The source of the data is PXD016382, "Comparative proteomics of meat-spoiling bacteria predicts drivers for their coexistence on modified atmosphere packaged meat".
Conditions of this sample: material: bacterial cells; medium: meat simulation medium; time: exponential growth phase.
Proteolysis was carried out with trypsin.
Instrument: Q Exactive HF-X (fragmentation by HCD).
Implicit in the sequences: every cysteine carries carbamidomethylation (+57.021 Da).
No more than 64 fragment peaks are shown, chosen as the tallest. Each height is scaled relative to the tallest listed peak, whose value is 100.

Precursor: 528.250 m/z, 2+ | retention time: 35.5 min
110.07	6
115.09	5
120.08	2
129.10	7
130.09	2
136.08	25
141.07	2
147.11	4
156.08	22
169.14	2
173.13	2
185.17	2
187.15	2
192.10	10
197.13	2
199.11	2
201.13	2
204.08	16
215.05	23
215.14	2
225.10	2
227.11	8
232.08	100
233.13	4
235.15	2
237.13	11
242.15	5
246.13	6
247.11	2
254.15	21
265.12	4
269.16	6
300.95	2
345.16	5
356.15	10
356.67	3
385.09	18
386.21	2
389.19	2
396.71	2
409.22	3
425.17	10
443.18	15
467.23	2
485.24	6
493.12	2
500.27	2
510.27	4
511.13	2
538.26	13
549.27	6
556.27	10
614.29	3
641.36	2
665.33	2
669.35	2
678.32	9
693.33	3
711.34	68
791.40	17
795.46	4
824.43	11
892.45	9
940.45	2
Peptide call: ACIPEESIH (very strong)
Calculated monoisotopic mass: 1054.4753 Da; Intensity explained: 53%; Neutral mass: 1054.485 Da; Peptide ends: one end was not made by the enzyme; Stretches of unproven order: A1-C2, E6-S7
Matched peaks:
mz,ion
110.07,Imm-H
156.08,y1
173.13,internal SI-CO
199.11,internal PE-CO
201.13,internal SI
204.08,a2
227.11,internal PE
232.08,b2
269.16,y2
345.16,b3
356.15,internal PEE
443.18,internal PEES
467.23,y4-H2O
485.24,y4
556.27,internal PEESI
614.29,y5
693.33,y6-H2O
711.34,y6
824.43,y7